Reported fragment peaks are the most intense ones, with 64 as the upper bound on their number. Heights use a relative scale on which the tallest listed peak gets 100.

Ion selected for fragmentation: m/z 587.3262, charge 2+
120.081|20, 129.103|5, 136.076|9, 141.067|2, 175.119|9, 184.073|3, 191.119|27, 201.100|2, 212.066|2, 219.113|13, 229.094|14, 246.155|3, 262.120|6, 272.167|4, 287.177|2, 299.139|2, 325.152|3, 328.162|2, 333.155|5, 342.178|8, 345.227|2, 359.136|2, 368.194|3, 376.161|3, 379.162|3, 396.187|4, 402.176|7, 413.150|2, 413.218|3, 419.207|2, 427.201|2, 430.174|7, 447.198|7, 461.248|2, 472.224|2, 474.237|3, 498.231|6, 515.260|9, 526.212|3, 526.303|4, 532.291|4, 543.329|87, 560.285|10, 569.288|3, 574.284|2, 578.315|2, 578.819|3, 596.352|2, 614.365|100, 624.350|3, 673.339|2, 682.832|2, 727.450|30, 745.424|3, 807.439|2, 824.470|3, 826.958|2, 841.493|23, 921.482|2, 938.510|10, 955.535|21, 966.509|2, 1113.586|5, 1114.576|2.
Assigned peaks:
175.12: y1 +R
246.16: y2 +A
345.23: y3 +V
543.33: y5 +PT
272.17: y5(2+)
614.37: y6 +A
727.45: y7 +L
841.49: y8 +N
955.54: y9 +N
219.11: b2 +AF
333.16: b3 +N
447.20: b4 +N
560.29: b5 +L
526.30: y5-17
596.35: y6-18
824.47: y8-17
938.51: y9-17
201.10: b2-18
430.17: b4-17
191.12: a2
419.21: a4
532.29: a5
578.32: prec-18(2+)
229.09: internal NN
262.12: internal FN
342.18: internal NNL
376.16: internal FNN
413.22: internal NNLA
120.08: immonium F
578.82: prec-18(2+) 13C
Rank 1: AFNNLAPTVAR
Conf.: firm
Next best: none found
Modified residues: none
Elemental formula: C52H84N16O15
Precursor error: +6.5 ppm
Explained intensity: 80%
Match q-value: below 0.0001
Source protein: Wadjet protein JetD C-terminal domain-containing protein (SAMN02745219_02382, A0A1M6INT8)
Position in protein: 190-200
Precursor neutral mass: 1172.638 Da
Residues whose order the peaks leave open: A1-F2, P7-T8

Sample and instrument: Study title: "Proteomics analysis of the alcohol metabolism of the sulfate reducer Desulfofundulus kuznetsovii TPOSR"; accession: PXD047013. The biological source of the sample is Desulfofundulus sp. TPOSR. Enzymatic digestion was performed using trypsin. The peptide ions were fragmented by HCD; the mass spectrometer was Orbitrap Exploris 480.